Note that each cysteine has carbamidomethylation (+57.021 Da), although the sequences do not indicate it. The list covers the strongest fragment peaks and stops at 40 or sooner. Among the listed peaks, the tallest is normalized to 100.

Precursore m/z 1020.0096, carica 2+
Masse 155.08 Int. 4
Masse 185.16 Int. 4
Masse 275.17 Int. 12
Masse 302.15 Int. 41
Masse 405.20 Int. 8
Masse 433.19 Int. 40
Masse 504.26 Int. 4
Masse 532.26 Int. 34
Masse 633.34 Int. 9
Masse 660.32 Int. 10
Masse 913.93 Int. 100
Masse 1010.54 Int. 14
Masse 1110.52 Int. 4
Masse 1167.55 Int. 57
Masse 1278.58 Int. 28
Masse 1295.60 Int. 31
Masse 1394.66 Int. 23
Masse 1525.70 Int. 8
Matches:
* VIPGFMVQGGGFTDQMVQK, highly likely
PTMs: none | Chemical formula: C91H143N23O26S2 | Mass error: +1.5 ppm | Cleavages seen: 8 of 18 | Source protein: Peptidyl-prolyl cis-trans isomerase (ppiA, Q88EC5) | Organism: Pseudomonas putida | Observed mass: 2038.005 Da
Fragment matches:
- y17 2+, 913.93
- y11, 1167.55
- internal-PGF, 302.15
- internal-PGFM, 433.19
- internal-PGFMV, 532.26
- y12, 1295.60
- y12-NH3, 1278.58
- y13, 1394.66
- y2, 275.17
- internal-PGFMVQ, 660.32
- y5, 633.34
- y14, 1525.70
- y10, 1110.52
- a2, 185.16
- internal-PG, 155.08

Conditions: The sample is from Pseudomonas putida KT2440. Conditions of this sample: strain: PaW85 (KT2440 isogenic); material: whole cells; genotype: truA deletion; medium: M9 glucose + casamino acids; time: mid-log phase. The enzyme used for digestion was trypsin. Instrument used: LTQ Orbitrap XL.